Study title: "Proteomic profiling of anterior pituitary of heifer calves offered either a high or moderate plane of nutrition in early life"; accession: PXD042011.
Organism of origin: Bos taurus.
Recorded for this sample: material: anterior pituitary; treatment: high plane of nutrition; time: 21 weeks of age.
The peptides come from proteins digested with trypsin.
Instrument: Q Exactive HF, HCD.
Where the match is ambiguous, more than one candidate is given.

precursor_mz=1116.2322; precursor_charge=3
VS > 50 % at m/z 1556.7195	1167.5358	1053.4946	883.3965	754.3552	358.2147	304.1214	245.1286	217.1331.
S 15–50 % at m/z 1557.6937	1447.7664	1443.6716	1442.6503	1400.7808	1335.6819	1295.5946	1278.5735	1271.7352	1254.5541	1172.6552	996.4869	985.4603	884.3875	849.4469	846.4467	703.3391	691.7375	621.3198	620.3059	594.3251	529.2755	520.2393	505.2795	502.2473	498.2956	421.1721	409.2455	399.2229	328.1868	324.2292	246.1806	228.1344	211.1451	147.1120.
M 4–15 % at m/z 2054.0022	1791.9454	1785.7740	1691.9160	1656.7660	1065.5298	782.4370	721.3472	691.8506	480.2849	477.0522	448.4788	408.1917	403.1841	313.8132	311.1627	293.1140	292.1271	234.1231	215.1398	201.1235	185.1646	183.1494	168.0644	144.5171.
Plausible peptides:
  PFIFDTKPLIVQYEVNFQNGIEC[+57.0215]GGAYVK (firm)
Mods: carbamidomethylation on C23
Elemental formula: C156H232N36O44S
Error: +0.1 ppm
Source protein: Calnexin (CANX, A7Z066)
Residues: 139-167
Taxon: Bos taurus
Identified fragments: b2 (245.1286) | y11 (1167.5358) | y8 (883.3965) | y10 (1053.4946) | y14 (1556.7195) | a2 (217.1331) | y7 (754.3552) | b3 (358.2147) | b10 (1172.6552) | b5 (620.3059) | y12 (1295.5946) | b7 (849.4469) | y3 (409.2455) | y13 (1442.6503) | y16-NH3 2+ (884.3875) | VQ internal (228.1344) | y6 (594.3251) | y12-NH3 (1278.5735) | b11 (1271.7352) | y1 (147.1120) | y9 (996.4869) | PLI internal (324.2292) | y2 (246.1806) | b6-H2O (703.3391) | b4 (505.2795) | b14 2+ (846.4467) | VQYE internal (520.2393) | PL internal (211.1451) | QYE internal (421.1721) | YE internal (293.1140) | b14 (1691.9160) | b6 (721.3472) | y4 (480.2849) | PL-CO internal (183.1494) | QY internal (292.1271)